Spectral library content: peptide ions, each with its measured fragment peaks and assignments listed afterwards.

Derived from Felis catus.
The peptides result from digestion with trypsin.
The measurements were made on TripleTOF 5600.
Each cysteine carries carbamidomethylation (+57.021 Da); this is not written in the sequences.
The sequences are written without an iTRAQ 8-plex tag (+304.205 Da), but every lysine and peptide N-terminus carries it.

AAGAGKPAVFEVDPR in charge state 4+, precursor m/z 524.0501
110.07 , 350
136.08 , 311
139.09 , 100
141.10 , 199
143.10 , 92
143.11 , 148
145.10 , 91
145.11 , 122
147.11 , 135
149.12 , 99
157.10 , 53
158.08 , 94
159.09 , 98
159.11 , 85
160.09 , 283
161.11 , 88
162.10 , 85
169.10 , 226
172.13 , 497
175.12 , 434 (y1)
201.18 , 402
203.19 , 254
205.19 , 159
219.15 , 59
219.20 , 317
221.20 , 145
223.20 , 97
227.11 , 50
229.19 , 55
249.13 , 70
255.09 , 65
255.15 , 101 (y2-NH3)
272.17 , 999 (y2)
277.12 , 87
304.21 , 47
305.21 , 167
305.21 , 454 (cleaved tag)
323.22 , 116
347.26 , 70
369.26 , 54
374.24 , 50
376.25 , 273 (b1)
388.29 , 87
414.28 , 48
418.27 , 47
422.22 , 48 (y7-H2O++)
429.26 , 70
440.27 , 56
440.29 , 107
447.26 , 53
447.28 , 88 (b2)
451.29 , 78
451.31 , 192
451.33 , 259
458.24 , 56 (y8-NH3++)
461.30 , 50
486.26 , 53 (y4)
504.30 , 164
504.32 , 54 (b3)
514.30 , 56
528.30 , 110
547.31 , 56
548.35 , 85
563.80 , 110
565.36 , 78
581.34 , 47
586.37 , 97
606.30 , 45
615.31 , 47 (y5)
627.33 , 56
627.36 , 72
634.36 , 218
634.39 , 167
649.38 , 72
649.41 , 63
688.38 , 191
711.42 , 45
719.40 , 60
728.41 , 60
747.41 , 47
747.44 , 91
748.47 , 59
760.47 , 81
762.35 , 56
762.38 , 119 (y6)
774.47 , 50
861.43 , 62 (y7)
876.50 , 91
884.50 , 69
941.54 , 72
979.65 , 48
1036.68 , 75 (a6)
1055.54 , 66
1064.64 , 99
1064.68 , 139 (b6)
1097.57 , 56
1126.64 , 84
1183.66 , 61
1231.69 , 56
1570.93 , 93
Estimated confidence: 0.99

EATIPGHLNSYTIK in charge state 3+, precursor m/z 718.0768
110.07 , 980 (immonium H)
129.10 , 79
136.08 , 167 (immonium Y)
138.06 , 57
139.09 , 130
141.10 , 127
143.10 , 321
145.10 , 221
145.11 , 160
147.11 , 89
147.12 , 66
149.12 , 89
157.10 , 101
163.11 , 92
175.12 , 79
195.09 , 66
201.18 , 581
202.09 , 73
203.18 , 274
205.19 , 221
211.18 , 230
219.19 , 390
221.20 , 172
223.16 , 140
223.20 , 166
239.18 , 70
251.15 , 134
264.15 , 332
292.14 , 194 (int(PGH))
292.15 , 70
305.21 , 271 (cleaved tag)
315.17 , 93
352.15 , 68
353.21 , 98
376.25 , 60
376.29 , 76
377.23 , 73
404.28 , 376
405.23 , 98 (int(IPGH))
422.23 , 107
422.25 , 79
434.25 , 364 (b1)
434.27 , 95
440.25 , 60
441.26 , 67
448.19 , 80
450.31 , 57
451.32 , 999 (y1)
475.32 , 188
477.30 , 63 (a2)
519.27 , 85 (int(PGHLN))
562.30 , 130
562.32 , 178 (b8++)
564.38 , 86
564.40 , 383 (y2)
578.33 , 114 (a3)
588.32 , 473 (b3-H2O)
588.34 , 195
588.36 , 76
603.37 , 104
603.40 , 64
606.32 , 280
606.34 , 475 (b3)
647.38 , 57
647.43 , 171 (y3-H2O)
665.45 , 281 (y3)
675.41 , 70
691.43 , 136
701.38 , 66
701.41 , 312 (b4-H2O)
701.46 , 89
701.46 , 143
773.37 , 57
819.44 , 83
828.51 , 111 (y4)
845.49 , 60 (a6)
870.42 , 63
873.42 , 63
873.47 , 181
873.50 , 419 (b6)
873.53 , 66
876.47 , 164
876.49 , 108
915.53 , 98 (y5)
915.57 , 66
947.52 , 60
964.55 , 66
982.56 , 188
1009.58 , 486
1012.56 , 62 (y6-NH3)
1029.57 , 83 (y6)
1029.61 , 142
1089.59 , 120
1124.63 , 92
1142.63 , 85
1223.78 , 63
1306.72 , 76 (b10-H2O)
1317.67 , 67
1448.71 , 59
1570.83 , 57 (b12-H2O)
Estimated confidence: 0.99

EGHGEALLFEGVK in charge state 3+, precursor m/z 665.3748
102.06 , 60 (immonium E)
110.07 , 338 (immonium H)
129.11 , 79
136.08 , 283
139.09 , 64
141.10 , 82
143.10 , 220
145.10 , 148
145.11 , 102
147.11 , 141
155.08 , 63
157.10 , 64
158.08 , 61
158.09 , 53
159.10 , 80
161.11 , 79
163.11 , 92
175.12 , 125
187.07 , 68
195.08 , 69
199.11 , 61
201.18 , 436
203.18 , 137
205.19 , 159
213.09 , 57
219.19 , 57
219.20 , 254
221.19 , 100
223.20 , 90
241.08 , 57
259.10 , 91
277.12 , 53
301.18 , 72
304.23 , 60
305.21 , 112
334.13 , 56
359.22 , 49
387.19 , 59
393.71 , 107
418.29 , 75
420.24 , 50
429.24 , 49
434.24 , 57
434.26 , 175 (b1)
440.27 , 58
440.29 , 54
444.22 , 58
451.31 , 642 (y1)
451.35 , 53
468.27 , 118
485.76 , 102
491.27 , 214 (b2)
491.29 , 92
548.33 , 56
550.38 , 49 (y2)
559.28 , 68
566.27 , 54
580.36 , 49
583.31 , 145
600.35 , 72 (a3)
601.32 , 52
607.41 , 262 (y3)
628.33 , 68
628.34 , 182 (b3)
636.38 , 59
657.38 , 70
658.36 , 53
674.37 , 68
685.35 , 83
685.36 , 262 (b4)
707.37 , 66
718.44 , 49 (y4-H2O)
734.39 , 55
736.47 , 99 (y4)
768.41 , 50
786.37 , 53
786.45 , 65
791.37 , 54
814.38 , 64
814.40 , 558 (b5)
814.41 , 49
815.42 , 64
825.41 , 60
825.45 , 68
831.43 , 50
835.42 , 55
839.43 , 54
857.41 , 50
868.43 , 55
883.50 , 106
883.52 , 98 (y5)
885.43 , 999 (b6)
885.46 , 103
886.50 , 56
998.51 , 213 (b7)
999.54 , 98
999.56 , 49
1111.59 , 49
1111.61 , 103 (b8)
1530.83 , 98
Estimated confidence: 0.99